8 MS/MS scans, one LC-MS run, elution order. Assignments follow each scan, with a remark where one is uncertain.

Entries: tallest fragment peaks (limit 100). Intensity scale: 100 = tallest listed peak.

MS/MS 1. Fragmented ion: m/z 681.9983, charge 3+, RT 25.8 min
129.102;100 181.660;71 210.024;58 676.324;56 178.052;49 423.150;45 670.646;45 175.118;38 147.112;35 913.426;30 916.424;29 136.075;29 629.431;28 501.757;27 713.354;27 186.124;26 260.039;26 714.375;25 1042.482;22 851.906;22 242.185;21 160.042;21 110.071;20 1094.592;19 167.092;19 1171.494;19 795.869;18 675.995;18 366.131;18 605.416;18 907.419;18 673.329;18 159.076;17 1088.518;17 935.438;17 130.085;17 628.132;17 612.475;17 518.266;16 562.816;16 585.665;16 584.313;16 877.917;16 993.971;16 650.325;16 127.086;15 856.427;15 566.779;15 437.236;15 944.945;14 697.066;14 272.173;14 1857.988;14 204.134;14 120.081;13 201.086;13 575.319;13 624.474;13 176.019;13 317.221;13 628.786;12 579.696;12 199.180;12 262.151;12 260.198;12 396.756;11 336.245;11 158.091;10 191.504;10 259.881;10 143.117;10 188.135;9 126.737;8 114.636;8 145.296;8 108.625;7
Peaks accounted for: y1-NH3 at 158.091, y1 at 175.118, y2 at 262.151, y8 2+ at 437.236, y9 2+ at 501.757, y5 at 518.266, b4 at 584.313, p-H2O 3+ at 675.995, p-NH3 3+ at 676.324, b5 at 713.354, y15 2+ at 851.906, y8-NH3 at 856.427, y16-NH3 2+ at 907.419, b7 at 913.426, b16 2+ at 935.438, b8 at 1042.482
Proposed peptide: (cam)-RQLEEAEEEAQRANASR (confidence 60%); or RQLE(cam)EAEEEAQRANASR (confidence 10%); or anything else (confidence 30%)

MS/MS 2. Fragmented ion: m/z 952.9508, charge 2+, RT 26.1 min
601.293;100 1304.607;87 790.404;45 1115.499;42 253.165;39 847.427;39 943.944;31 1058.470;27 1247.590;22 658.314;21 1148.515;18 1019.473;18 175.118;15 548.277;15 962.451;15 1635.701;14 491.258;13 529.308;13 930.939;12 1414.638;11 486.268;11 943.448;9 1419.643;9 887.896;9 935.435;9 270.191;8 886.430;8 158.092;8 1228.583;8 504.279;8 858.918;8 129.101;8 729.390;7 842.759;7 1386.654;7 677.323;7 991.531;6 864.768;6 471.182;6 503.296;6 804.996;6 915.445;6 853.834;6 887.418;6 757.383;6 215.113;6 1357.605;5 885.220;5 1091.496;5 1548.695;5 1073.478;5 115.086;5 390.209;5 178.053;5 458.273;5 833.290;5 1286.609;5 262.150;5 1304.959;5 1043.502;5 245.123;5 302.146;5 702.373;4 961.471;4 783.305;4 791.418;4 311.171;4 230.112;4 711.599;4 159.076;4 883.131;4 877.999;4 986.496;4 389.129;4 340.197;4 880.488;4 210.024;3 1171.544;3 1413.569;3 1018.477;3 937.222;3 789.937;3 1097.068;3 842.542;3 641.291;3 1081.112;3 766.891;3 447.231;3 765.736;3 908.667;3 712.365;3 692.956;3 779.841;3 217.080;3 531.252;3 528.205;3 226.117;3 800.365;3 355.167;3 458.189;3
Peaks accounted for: y1-NH3 at 158.092, y1 at 175.118, int(SE) at 217.080, int(TQ) at 230.112, y2-NH3 at 245.123, b2-NH3 at 253.165, y2 at 262.150, b2 at 270.191, b3-NH3 at 340.197, int(SEDG) at 389.129, y3 at 390.209, int(VEGD(cam)) at 458.189, a4 at 458.273, b4 at 486.268, y4 at 491.258, b5 at 601.293, b6-NH3 at 641.291, b6 at 658.314, y6 at 677.323, a7 at 729.390, b7 at 757.383, y7 at 790.404, b8 at 886.430, y16-H2O 2+ at 887.418, y16-NH3 2+ at 887.896, b9 at 943.448, p-H2O 2+ at 943.944, y8 at 962.451, y9 at 1019.473, b10 at 1115.499, y10 at 1148.515, b11 at 1228.583, y11 at 1247.590, y12-H2O at 1286.609, y12 at 1304.607, a13 at 1386.654, b13 at 1414.638, y13 at 1419.643, y14 at 1548.695, y15 at 1635.701
Proposed peptide: LRSEDGVEGD(cam)LGETQSR (confidence 45%); or LRSEDGVEGDLGE(cam)TQSR (confidence 20%); or anything else (confidence 35%)

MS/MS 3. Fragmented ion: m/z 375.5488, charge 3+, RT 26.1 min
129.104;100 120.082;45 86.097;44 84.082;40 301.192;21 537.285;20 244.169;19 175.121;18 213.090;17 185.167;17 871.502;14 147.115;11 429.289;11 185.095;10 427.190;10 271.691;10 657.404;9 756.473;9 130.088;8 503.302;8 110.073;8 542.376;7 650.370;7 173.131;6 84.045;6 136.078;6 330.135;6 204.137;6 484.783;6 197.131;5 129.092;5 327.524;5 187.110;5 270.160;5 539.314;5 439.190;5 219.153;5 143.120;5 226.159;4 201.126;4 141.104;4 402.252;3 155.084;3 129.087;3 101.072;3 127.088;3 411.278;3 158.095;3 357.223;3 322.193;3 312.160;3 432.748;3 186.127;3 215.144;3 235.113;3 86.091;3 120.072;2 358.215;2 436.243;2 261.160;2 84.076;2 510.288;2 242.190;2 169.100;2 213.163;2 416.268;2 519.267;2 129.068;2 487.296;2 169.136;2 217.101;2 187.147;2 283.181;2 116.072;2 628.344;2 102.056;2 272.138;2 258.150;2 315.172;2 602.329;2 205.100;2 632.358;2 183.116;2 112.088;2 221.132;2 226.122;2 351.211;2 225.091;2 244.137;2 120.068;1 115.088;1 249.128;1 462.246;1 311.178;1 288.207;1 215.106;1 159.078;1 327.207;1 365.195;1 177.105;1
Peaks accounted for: no assignments
Proposed peptide: no reliable match

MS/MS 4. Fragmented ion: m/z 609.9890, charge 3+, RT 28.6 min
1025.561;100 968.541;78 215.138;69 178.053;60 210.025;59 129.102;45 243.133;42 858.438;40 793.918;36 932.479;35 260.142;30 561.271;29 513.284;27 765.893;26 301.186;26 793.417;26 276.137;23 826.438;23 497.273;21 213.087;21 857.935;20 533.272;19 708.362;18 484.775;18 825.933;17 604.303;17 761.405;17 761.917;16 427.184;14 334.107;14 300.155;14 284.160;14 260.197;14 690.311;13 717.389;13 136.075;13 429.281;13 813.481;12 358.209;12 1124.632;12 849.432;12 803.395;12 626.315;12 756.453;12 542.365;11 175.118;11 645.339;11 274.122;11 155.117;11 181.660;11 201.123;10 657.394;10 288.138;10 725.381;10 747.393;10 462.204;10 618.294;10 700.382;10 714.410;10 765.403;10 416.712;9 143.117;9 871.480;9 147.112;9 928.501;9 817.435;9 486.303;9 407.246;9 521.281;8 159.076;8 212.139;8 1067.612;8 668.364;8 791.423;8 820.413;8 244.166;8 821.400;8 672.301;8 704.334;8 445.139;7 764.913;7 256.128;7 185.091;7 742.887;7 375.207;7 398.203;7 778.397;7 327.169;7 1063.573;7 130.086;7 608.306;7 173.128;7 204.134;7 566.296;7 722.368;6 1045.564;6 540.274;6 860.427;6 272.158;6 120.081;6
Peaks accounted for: y1-H2O at 129.102, y1-NH3 at 130.086, y1 at 147.112, a2 at 215.138, b2 at 243.133, y2 at 244.166, a3 at 272.158, y3-NH3 at 284.160, b3 at 300.155, y3 at 301.186, int(GEM(ox)) at 334.107, int(M(ox)KV) at 375.207, y7 2+ at 407.246, y4 at 429.281, int(GEM(ox)K) at 462.204, y9 2+ at 513.284, y5 at 542.365, y12 2+ at 700.382, b6 at 704.334, y6 at 714.410, int(PDVD(cam)IK) at 725.381, y13 2+ at 764.913, y14 2+ at 793.417, y14 2+ iso1 at 793.918, b7 at 803.395, y7 at 813.481, y15-CH4SO 2+ at 825.933, y15-CH4SO 2+ iso1 at 826.438, y15-NH3 2+ at 849.432, y15 2+ at 857.935, y15 2+ iso1 at 858.438, y8 at 928.501, y9 at 1025.561, y10 at 1124.632
Proposed peptide: IEGEM(ox)KVPDVD(cam)IKGPK (confidence 70%); or anything else (confidence 30%)

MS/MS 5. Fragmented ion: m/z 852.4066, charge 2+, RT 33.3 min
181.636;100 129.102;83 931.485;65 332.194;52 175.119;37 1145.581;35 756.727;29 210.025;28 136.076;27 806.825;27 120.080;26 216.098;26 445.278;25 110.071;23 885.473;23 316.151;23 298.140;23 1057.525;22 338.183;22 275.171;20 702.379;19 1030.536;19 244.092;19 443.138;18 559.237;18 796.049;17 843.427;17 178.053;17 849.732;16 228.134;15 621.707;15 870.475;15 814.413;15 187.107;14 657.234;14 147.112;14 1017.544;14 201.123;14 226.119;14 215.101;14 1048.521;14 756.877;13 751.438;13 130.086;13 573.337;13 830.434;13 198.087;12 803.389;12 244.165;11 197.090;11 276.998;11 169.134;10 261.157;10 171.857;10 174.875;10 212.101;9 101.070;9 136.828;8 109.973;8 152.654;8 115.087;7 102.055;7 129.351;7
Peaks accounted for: Q immonium at 101.070, E immonium at 102.055, y1-H2O at 129.102, y1-NH3 at 130.086, y1 at 147.112, a2 at 187.107, b2-H2O at 197.090, y2-NH3 at 201.123, b2 at 215.101, int(LGG) at 228.134, y3 at 275.171, b3-H2O at 298.140, b3 at 316.151, y4 at 332.194, y5 at 445.278, b5 at 559.237, y6 at 573.337, b6-NH3 at 657.234, y7 at 702.379, y8 at 830.434, y9 at 931.485, y11 at 1145.581
Proposed peptide: (fo)-SVTNEDVTQEQLGGAK (confidence 75%); or S(fo)VTNEDVTQEQLGGAK (confidence 10%); or anything else (confidence 15%)
Species: Mus musculus

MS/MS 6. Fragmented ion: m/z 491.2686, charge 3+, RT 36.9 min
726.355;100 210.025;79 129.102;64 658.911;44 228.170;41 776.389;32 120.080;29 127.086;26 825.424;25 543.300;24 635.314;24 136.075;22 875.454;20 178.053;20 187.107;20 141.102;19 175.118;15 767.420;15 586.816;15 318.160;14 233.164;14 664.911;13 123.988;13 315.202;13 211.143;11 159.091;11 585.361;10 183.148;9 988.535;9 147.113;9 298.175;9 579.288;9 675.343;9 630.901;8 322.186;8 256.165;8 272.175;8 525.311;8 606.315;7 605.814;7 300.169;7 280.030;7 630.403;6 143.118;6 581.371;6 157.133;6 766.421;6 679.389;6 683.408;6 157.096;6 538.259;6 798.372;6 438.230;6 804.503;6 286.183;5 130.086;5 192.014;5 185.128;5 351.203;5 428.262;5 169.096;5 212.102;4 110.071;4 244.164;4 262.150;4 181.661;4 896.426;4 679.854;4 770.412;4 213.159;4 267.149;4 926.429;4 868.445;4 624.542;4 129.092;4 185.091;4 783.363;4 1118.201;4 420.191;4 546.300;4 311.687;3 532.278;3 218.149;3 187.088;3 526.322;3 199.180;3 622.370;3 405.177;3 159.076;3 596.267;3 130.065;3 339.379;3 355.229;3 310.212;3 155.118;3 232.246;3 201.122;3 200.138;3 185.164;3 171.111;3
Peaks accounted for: W immonium at 159.091, y1 at 175.118, a2 at 272.175, y2-NH3 at 286.183, b2 at 300.169, y7 2+ at 438.230, y9 2+ at 543.300, y4 at 546.300, y10 2+ at 586.816, y5 at 675.343, y11 2+ at 679.854, y6 at 776.389, y7 at 875.454, y8 at 988.535
Proposed peptide: IWSPLVTEE(cam)GKR (confidence 55%); or IWSPLVTEEGK(cam)R (confidence 15%); or IWSPLVTE(cam)EGKR (confidence 5%); or anything else (confidence 25%)

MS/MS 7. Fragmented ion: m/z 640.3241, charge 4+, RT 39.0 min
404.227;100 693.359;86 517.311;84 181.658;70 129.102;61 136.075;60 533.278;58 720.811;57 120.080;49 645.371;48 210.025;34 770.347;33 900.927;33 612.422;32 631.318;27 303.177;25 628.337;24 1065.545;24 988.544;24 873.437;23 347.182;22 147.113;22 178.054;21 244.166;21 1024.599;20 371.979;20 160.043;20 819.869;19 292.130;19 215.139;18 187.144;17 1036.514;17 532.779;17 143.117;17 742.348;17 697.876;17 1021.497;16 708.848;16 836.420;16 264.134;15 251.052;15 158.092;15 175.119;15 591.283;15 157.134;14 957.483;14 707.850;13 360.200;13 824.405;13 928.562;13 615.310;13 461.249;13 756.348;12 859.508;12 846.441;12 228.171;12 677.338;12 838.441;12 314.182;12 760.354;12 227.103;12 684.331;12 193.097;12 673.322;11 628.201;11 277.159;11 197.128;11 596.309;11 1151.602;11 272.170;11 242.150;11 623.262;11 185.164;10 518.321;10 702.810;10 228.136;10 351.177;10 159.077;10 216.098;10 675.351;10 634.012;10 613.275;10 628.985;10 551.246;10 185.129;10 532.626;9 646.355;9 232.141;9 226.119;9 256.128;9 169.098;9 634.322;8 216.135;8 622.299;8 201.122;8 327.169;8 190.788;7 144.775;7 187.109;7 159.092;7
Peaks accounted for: Y immonium at 136.075, y1-NH3 at 158.092, y1 at 175.119, b2 at 216.135, y2 at 232.141, y3 at 303.177, y6-H2O 2+ at 314.182, y4 at 404.227, y5 at 517.311, y6-NH3 at 628.337, y6 at 645.371, b6 at 673.322, y12 2+ at 697.876, b7-H2O at 742.348, b7 at 760.354, y21 3+ at 824.405, b8 at 873.437, b15 2+ at 900.927, b17 2+ at 1021.497, b9 at 1036.514
Proposed peptide: SKAEAE(cam)SLYQSKYEELQITAGR (confidence 25%); or SKAE(cam)AESLYQSKYEELQITAGR (confidence 25%); or (cam)-SKAEAESLYQSKYEELQITAGR (confidence 15%); or anything else (confidence 35%)

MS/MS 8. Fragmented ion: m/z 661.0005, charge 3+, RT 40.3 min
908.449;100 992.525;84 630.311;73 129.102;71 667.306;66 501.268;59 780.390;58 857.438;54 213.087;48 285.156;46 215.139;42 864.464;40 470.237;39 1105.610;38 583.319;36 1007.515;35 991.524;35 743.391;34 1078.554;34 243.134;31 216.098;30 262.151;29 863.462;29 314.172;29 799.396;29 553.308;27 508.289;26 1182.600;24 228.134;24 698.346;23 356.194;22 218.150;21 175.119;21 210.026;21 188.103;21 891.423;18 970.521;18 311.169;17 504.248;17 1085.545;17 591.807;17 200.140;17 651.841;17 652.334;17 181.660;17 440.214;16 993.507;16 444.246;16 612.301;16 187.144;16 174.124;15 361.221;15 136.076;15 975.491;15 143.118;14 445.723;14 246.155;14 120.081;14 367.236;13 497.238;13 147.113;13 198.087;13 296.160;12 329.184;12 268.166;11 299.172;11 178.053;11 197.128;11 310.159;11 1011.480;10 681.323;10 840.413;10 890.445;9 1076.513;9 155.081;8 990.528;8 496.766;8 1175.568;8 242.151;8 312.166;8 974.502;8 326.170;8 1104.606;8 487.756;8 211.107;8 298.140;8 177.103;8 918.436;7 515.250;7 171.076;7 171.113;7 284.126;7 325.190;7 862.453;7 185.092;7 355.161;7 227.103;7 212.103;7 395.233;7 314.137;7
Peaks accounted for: a1 at 129.102, y1 at 147.113, y2-H2O at 200.140, y2 at 218.150, int(EGP) at 284.126, b2 at 285.156, int(PEA) at 298.140, int(ANL) at 299.172, int(DTP) at 314.137, int(PDI) at 326.170, y3-H2O at 329.184, int(GPEA) at 355.161, b3 at 356.194, int(PDIN) at 440.214, y4 at 444.246, b4 at 470.237, y5 at 501.268, b5 at 583.319, y11 2+ at 591.807, y6-H2O at 612.301, y6 at 630.311, b6-NH3 at 681.323, b6 at 698.346, y7 at 743.391, b7 at 799.396, y8-NH3 at 840.413, y8 at 857.438, y9 at 970.521, b9 at 1011.480, y10 at 1085.545, y11 at 1182.600
Proposed peptide: (cam)-VQANLDTPDINIEGPEAK (confidence 70%); or anything else (confidence 30%)

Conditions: Species: Mus musculus. Protease for the digest: trypsin. Recorded with HCD fragmentation (instrument: Orbitrap Eclipse).